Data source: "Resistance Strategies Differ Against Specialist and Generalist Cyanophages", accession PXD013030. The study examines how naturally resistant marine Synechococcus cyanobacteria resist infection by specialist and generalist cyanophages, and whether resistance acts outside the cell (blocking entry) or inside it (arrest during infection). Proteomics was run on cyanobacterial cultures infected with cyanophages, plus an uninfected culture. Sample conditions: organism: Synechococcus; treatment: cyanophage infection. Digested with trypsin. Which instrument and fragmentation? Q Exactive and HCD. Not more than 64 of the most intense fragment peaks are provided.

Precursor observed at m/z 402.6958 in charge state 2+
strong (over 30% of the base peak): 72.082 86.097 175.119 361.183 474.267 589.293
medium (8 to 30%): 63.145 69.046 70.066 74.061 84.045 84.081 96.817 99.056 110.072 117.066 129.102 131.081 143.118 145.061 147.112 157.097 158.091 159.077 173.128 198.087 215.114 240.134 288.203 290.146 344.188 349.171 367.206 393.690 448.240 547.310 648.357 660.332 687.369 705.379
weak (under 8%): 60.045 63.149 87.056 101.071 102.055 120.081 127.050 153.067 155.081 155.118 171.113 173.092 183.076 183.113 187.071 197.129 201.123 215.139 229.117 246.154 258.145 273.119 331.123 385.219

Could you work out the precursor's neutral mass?
803.377 Da, the result of (m/z minus 1.00728) times 2.

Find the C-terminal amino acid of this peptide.
R, arginine.

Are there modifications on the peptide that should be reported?
No.

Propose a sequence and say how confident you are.
GSADLADR, confident, 99%

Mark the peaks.
  60.045 imm S
  86.097 imm L/I
  117.066 a2
  127.050 b2-H2O
  145.061 b2
  158.091 y1-NH3
  175.119 y1
  198.087 b3-H2O
  273.119 y2-NH3
  290.146 y2
  331.123 b4
  361.183 y3
  393.690 parent-H2O++
  474.267 y4
  589.293 y5
  660.332 y6
Probable second peptide in the scan: VGTVVSDK [z=2] - y1 147.112, b2 157.097, b3 258.145, y3 349.171, y4 448.240, y5 547.310, y6 648.357, y7 705.379